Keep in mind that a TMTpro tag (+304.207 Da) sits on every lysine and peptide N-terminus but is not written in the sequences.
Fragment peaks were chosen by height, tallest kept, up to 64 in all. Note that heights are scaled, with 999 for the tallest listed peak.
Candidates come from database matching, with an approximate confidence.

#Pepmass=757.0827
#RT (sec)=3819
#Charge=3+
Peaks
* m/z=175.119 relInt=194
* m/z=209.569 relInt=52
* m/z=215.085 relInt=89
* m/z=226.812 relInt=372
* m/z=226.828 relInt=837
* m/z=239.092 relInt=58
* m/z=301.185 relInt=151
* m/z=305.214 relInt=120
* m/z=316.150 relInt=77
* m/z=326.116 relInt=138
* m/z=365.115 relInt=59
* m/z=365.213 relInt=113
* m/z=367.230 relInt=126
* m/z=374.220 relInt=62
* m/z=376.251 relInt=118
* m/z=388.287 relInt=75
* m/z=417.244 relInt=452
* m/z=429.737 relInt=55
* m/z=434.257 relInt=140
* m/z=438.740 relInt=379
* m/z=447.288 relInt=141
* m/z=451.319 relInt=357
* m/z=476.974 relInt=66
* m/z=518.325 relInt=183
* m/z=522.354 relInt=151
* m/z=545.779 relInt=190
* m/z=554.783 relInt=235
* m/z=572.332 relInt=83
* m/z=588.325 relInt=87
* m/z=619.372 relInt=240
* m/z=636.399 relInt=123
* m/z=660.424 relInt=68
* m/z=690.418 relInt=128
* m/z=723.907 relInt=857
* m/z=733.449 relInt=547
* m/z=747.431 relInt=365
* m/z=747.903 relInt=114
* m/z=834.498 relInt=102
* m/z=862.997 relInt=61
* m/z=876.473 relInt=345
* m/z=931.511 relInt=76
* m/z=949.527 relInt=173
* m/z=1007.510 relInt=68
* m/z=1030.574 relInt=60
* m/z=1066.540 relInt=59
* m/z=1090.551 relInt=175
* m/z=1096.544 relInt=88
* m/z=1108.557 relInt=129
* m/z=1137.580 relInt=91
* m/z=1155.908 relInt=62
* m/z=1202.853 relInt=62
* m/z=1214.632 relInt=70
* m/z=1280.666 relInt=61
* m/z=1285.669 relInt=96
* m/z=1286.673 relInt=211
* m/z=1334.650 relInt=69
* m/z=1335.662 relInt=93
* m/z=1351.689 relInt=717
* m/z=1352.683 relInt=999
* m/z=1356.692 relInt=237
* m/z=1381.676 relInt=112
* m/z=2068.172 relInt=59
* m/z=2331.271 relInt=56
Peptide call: AAATQEMTLVDTPNAK - near certain, 99%
PTMs: only the fixed ones | Formula: C85[13C]14H167N21[15N]4O32S | Calculated monoisotopic mass: 2268.2281 Da | Share of listed intensity explained: 31% | Cleavages seen: 14 of 15 | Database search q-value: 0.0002 | Measured neutral mass: 2268.226 Da | Order not fixed by the main ion series: L9-V10
Ions assigned:
  733.449 y4
  747.431 b5
  451.319 y1
  876.473 b6
  619.372 b4
  518.325 b3
  1090.551 b8-H2O
  949.527 y6
  522.354 y2
  447.288 b2
  1108.557 b8
  367.230 y4^2
  636.399 y3
  305.214 intact tag
  376.251 b1
  834.498 y5
  572.332 y8-H2O^2
  316.150 int(VDT)
  931.511 y6-H2O
  1007.510 b7
  1030.574 y7-H2O

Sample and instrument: Cleaved with trypsin. Which instrument? Orbitrap Fusion Lumos.